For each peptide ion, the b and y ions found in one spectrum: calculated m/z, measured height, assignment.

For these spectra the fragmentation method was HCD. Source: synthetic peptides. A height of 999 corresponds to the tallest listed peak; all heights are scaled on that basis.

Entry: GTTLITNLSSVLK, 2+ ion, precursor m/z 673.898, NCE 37
Masse 147.113, Int. 268 y1
Masse 159.076, Int. 91 b2
Masse 260.124, Int. 185 b3
Masse 260.197, Int. 264 y2
Masse 359.265, Int. 110 y3
Masse 373.208, Int. 167 b4
Masse 446.297, Int. 228 y4
Masse 533.329, Int. 279 y5
Masse 646.413, Int. 180 y6
Masse 760.456, Int. 261 y7
Masse 861.504, Int. 999 y8
Masse 974.588, Int. 524 y9
Masse 1087.672, Int. 71 y10

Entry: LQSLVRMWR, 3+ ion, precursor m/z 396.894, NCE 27
Masse 175.119, Int. 48 y1
Masse 242.150, Int. 52 b2
Masse 324.674, Int. 11 y4(2+)
Masse 329.182, Int. 3 b3
Masse 361.198, Int. 9 y2
Masse 374.208, Int. 25 y5(2+)
Masse 430.750, Int. 38 y6(2+)
Masse 474.266, Int. 999 y7(2+)
Masse 492.239, Int. 21 y3
Masse 538.295, Int. 703 y8(2+)
Masse 648.340, Int. 2 y4
Masse 747.408, Int. 3 y5

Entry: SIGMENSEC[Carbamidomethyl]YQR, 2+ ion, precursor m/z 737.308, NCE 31
Masse 175.119, Int. 271 y1
Masse 201.123, Int. 272 b2
Masse 258.145, Int. 522 b3
Masse 303.178, Int. 207 y2
Masse 466.241, Int. 174 y3
Masse 518.228, Int. 31 b5
Masse 626.271, Int. 367 y4
Masse 755.314, Int. 183 y5
Masse 842.346, Int. 321 y6
Masse 956.389, Int. 563 y7
Masse 1085.432, Int. 568 y8
Masse 1216.472, Int. 122 y9
Masse 1273.494, Int. 999 y10

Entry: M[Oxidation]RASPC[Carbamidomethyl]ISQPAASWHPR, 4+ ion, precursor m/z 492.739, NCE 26
Masse 175.119, Int. 44 y1
Masse 199.108, Int. 11 y4(3+)
Masse 231.610, Int. 15 b4(2+)
Masse 272.172, Int. 142 y2
Masse 280.136, Int. 35 b5(2+)
Masse 304.144, Int. 10 b2
Masse 307.828, Int. 45 y8(3+)
Masse 341.675, Int. 20 y5(2+)
Masse 360.152, Int. 166 b6(2+)
Masse 375.181, Int. 11 b3
Masse 377.193, Int. 30 y6(2+)
Masse 409.231, Int. 81 y3
Masse 412.712, Int. 23 y7(2+)
Masse 416.694, Int. 86 b7(2+)
Masse 460.210, Int. 110 b8(2+)
Masse 461.238, Int. 999 y8(2+)
Masse 462.213, Int. 218 b4
Masse 502.914, Int. 30 y13(3+)
Masse 524.239, Int. 19 b9(2+)
Masse 525.267, Int. 13 y9(2+)
Masse 559.266, Int. 47 b5
Masse 568.783, Int. 179 y10(2+)
Masse 595.310, Int. 80 y4
Masse 625.325, Int. 143 y11(2+)
Masse 682.342, Int. 149 y5
Masse 705.341, Int. 16 y12(2+)
Masse 719.296, Int. 442 b6
Masse 753.379, Int. 171 y6
Masse 824.416, Int. 97 y7
Masse 832.380, Int. 87 b7
Masse 919.412, Int. 27 b8
Masse 921.469, Int. 291 y8
Masse 1047.471, Int. 18 b9

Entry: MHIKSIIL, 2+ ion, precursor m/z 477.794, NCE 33
Masse 132.102, Int. 248 y1
Masse 245.186, Int. 240 y2
Masse 269.107, Int. 999 b2
Masse 299.163, Int. 15 b5(2+)
Masse 355.705, Int. 90 b6(2+)
Masse 382.191, Int. 522 b3
Masse 412.274, Int. 156 y7(2+)
Masse 510.286, Int. 101 b4
Masse 573.397, Int. 93 y5
Masse 597.318, Int. 204 b5
Masse 686.481, Int. 115 y6
Masse 710.402, Int. 298 b6
Masse 823.486, Int. 99 b7

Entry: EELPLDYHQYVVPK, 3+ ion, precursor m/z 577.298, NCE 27
Masse 147.113, Int. 19 y1
Masse 244.166, Int. 293 y2
Masse 259.092, Int. 176 b2
Masse 343.234, Int. 44 y3
Masse 372.177, Int. 20 b3
Masse 435.745, Int. 24 y7(2+)
Masse 517.277, Int. 87 y8(2+)
Masse 574.790, Int. 111 y9(2+)
Masse 605.366, Int. 31 y5
Masse 631.332, Int. 139 y10(2+)
Masse 679.859, Int. 999 y11(2+)
Masse 733.424, Int. 32 y6
Masse 736.401, Int. 144 y12(2+)
Masse 870.483, Int. 26 y7
Masse 1033.547, Int. 19 y8
Masse 1148.573, Int. 27 y9
Masse 1261.658, Int. 7 y10

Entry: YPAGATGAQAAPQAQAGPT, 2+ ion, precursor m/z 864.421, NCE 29
Masse 120.066, Int. 9 y1
Masse 217.118, Int. 999 y2
Masse 261.123, Int. 21 b2
Masse 274.140, Int. 349 y3
Masse 332.160, Int. 24 b3
Masse 345.177, Int. 158 y4
Masse 389.182, Int. 10 b4
Masse 460.219, Int. 48 b5
Masse 473.235, Int. 85 y5
Masse 544.273, Int. 68 y6
Masse 561.267, Int. 32 b6
Masse 618.288, Int. 29 b7
Masse 689.325, Int. 84 b8
Masse 769.384, Int. 394 y8
Masse 817.384, Int. 107 b9
Masse 840.421, Int. 53 y9
Masse 888.421, Int. 192 b10
Masse 959.458, Int. 691 b11
Masse 1039.517, Int. 8 y11
Masse 1056.511, Int. 17 b12
Masse 1167.575, Int. 15 y13
Masse 1184.569, Int. 66 b13
Masse 1255.607, Int. 82 b14
Masse 1383.665, Int. 72 b15
Masse 1454.702, Int. 65 b16
Masse 1511.724, Int. 62 b17

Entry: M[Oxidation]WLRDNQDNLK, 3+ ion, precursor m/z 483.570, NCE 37
Masse 147.113, Int. 999 y1
Masse 260.197, Int. 318 y2
Masse 334.122, Int. 103 b2
Masse 374.240, Int. 270 y3
Masse 480.721, Int. 24 b7(2+)
Masse 489.267, Int. 161 y4
Masse 501.752, Int. 136 y8(2+)
Masse 558.294, Int. 650 y9(2+)
Masse 617.325, Int. 36 y5
Masse 651.333, Int. 189 y10(2+)
Masse 731.368, Int. 45 y6
Masse 832.377, Int. 27 b6
Masse 846.395, Int. 54 y7
Masse 1115.580, Int. 24 y9

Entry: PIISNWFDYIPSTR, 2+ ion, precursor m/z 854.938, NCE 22
Masse 175.119, Int. 55 y1
Masse 211.144, Int. 305 b2
Masse 276.167, Int. 25 y2
Masse 324.228, Int. 177 b3
Masse 363.199, Int. 28 y3
Masse 411.260, Int. 87 b4
Masse 460.251, Int. 999 y4
Masse 525.303, Int. 52 b5
Masse 573.336, Int. 120 y5
Masse 711.382, Int. 101 b6
Masse 736.399, Int. 144 y6
Masse 749.870, Int. 52 y12(2+)
Masse 806.412, Int. 39 y13(2+)
Masse 851.426, Int. 192 y7
Masse 858.451, Int. 48 b7
Masse 973.478, Int. 62 b8
Masse 998.494, Int. 296 y8
Masse 1136.541, Int. 58 b9
Masse 1184.573, Int. 125 y9
Masse 1249.625, Int. 242 b10
Masse 1298.616, Int. 74 y10
Masse 1385.648, Int. 181 y11
Masse 1498.733, Int. 113 y12

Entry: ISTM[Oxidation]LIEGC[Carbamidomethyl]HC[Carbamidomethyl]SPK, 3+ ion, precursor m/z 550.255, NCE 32
Masse 147.113, Int. 34 y1
Masse 201.123, Int. 190 b2
Masse 244.166, Int. 207 y2
Masse 331.198, Int. 122 y3
Masse 394.663, Int. 25 y6(2+)
Masse 423.173, Int. 104 y7(2+)
Masse 449.206, Int. 236 b4
Masse 487.695, Int. 144 y8(2+)
Masse 491.228, Int. 205 y4
Masse 544.237, Int. 306 y9(2+)
Masse 562.291, Int. 78 b5
Masse 600.779, Int. 374 y10(2+)
Masse 628.287, Int. 123 y5
Masse 674.296, Int. 264 y11(2+)
Masse 724.820, Int. 130 y12(2+)
Masse 768.336, Int. 288 y13(2+)
Masse 788.318, Int. 90 y6
Masse 845.339, Int. 623 y7
Masse 974.382, Int. 999 y8
Masse 1087.466, Int. 526 y9
Masse 1200.550, Int. 280 y10